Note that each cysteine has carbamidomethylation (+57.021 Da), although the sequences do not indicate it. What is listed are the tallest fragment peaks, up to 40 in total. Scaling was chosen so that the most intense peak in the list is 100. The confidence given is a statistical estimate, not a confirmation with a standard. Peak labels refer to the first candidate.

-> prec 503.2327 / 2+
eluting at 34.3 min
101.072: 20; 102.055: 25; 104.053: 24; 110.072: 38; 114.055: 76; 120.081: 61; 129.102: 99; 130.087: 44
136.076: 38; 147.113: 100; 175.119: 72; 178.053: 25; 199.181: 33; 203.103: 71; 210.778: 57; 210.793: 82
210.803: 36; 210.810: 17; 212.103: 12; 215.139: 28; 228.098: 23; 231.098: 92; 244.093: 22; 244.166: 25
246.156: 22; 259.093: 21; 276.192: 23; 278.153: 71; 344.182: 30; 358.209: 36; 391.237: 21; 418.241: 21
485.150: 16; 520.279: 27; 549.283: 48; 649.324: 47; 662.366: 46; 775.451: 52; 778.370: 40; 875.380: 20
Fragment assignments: y1 (147.113), y2 (278.153), y3 (391.237), y4 (520.279), y5 (649.324), y6 (778.370), b1 (114.055), b2 (228.098), y1-18 (129.102), y1-17 (130.087), y7-17 (875.380), immonium E (102.055), immonium M (104.053)
What it could be:
* [+42.0106]-ANEEELMK 99%
Elemental formula: C41H68N10O17S
Monoisotopic mass: 1004.4485 Da
Precursor mass error: +2.4 ppm
Intensity explained: 37%
Species: Macrostomum lignano
Neutral mass: 1004.451 Da
Residues whose order the peaks leave open: none

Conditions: Material from Macrostomum lignano was analysed. Recorded for this sample: strain: DV1; material: tail tissue; extract: deglycosylated. The digestion used trypsin. These are HCD spectra acquired on Q Exactive.